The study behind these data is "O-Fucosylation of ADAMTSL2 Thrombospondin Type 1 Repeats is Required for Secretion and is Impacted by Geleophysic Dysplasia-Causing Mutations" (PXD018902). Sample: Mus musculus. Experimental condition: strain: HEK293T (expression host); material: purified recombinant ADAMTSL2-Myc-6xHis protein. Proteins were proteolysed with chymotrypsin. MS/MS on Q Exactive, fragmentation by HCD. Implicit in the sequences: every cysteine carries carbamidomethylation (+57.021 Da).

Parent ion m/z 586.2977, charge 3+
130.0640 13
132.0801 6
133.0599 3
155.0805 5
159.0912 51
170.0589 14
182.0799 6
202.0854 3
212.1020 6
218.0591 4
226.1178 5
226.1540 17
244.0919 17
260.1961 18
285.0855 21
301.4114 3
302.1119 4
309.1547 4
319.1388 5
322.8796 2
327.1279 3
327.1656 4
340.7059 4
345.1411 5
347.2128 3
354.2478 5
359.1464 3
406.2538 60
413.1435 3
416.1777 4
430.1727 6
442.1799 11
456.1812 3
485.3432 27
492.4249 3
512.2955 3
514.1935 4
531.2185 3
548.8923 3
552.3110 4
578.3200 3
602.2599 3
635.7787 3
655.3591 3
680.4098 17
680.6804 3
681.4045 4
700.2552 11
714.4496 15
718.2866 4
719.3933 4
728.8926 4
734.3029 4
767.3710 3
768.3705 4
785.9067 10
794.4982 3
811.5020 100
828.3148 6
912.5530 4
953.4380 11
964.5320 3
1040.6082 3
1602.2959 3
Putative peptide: WDQTADQTPGATPKKL (high, 99%)
Formula: C77H121N21O26; Calculated mass: 1755.8792 Da; Error: -4.5 ppm; Intensity explained: 70%; Bond coverage: 11 of 15; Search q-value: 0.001; Protein match: Splicing factor 3B subunit 1 (Sf3b1, Q99NB9); Order not shown by the fragments: G10-T12, P13-K14, K15-L16
What each peak is: [(260.1961, "y2"), (485.3432, "y4"), (714.4496, "y7"), (811.5020, "y8"), (406.2538, "y8++"), (912.5530, "y9"), (1040.6082, "y10"), (578.3200, "y11++"), (785.9067, "y15++"), (302.1119, "b2"), (430.1727, "b3"), (531.2185, "b4"), (602.2599, "b5"), (512.2955, "y10-NH3++"), (655.3591, "y13-H2O++"), (719.3933, "y14-H2O++"), (413.1435, "b3-NH3"), (514.1935, "b4-NH3"), (700.2552, "b6-NH3"), (828.3148, "b7-NH3"), (155.0805, "int(PG)"), (226.1178, "int(PGA)"), (226.1540, "int(PK)"), (244.0919, "int(DQ)"), (309.1547, "int(QTP-H2O)"), (327.1279, "int(DQT-H2O)"), (327.1656, "int(QTP)"), (345.1411, "int(DQT)"), (354.2478, "int(PKK)"), (416.1777, "int(DQTA)"), (552.3110, "int(PGATPK)"), (159.0912, "imm. W")]